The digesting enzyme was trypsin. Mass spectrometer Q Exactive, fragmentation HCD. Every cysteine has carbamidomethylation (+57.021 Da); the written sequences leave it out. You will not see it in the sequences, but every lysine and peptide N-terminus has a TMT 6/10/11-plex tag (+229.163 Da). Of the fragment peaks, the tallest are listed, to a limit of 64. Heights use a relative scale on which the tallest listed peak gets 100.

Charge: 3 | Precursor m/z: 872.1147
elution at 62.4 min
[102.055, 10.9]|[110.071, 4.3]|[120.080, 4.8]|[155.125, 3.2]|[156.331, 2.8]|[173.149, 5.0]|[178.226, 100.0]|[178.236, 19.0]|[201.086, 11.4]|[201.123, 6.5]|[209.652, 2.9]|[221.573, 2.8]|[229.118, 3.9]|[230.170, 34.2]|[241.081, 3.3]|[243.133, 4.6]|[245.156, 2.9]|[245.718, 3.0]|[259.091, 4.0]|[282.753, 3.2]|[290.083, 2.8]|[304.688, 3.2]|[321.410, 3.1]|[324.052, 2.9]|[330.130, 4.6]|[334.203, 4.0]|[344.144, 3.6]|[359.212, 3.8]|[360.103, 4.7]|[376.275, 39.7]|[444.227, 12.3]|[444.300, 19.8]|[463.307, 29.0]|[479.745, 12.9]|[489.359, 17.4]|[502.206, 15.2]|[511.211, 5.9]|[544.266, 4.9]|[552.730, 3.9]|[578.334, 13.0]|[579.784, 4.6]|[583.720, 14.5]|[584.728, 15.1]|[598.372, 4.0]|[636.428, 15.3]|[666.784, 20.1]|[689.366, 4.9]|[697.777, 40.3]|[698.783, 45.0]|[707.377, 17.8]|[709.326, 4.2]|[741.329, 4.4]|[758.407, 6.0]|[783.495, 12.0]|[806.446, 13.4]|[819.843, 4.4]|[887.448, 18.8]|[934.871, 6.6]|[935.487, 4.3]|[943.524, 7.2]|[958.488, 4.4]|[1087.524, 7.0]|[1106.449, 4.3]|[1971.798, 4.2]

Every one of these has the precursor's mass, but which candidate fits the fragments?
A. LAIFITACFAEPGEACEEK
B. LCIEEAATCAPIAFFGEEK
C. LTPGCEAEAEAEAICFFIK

LTPGCEAEAEAEAICFFIK (C).

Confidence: confident
Peak identities:
376.275: y1
489.359: y2
636.428: y3
783.495: y4
943.524: y5
444.300: b2
598.372: b4
758.407: b5
887.448: b6
958.488: b7
1087.524: b8
330.130: internal EAE
102.055: E immonium
120.080: F immonium
230.170: whole tag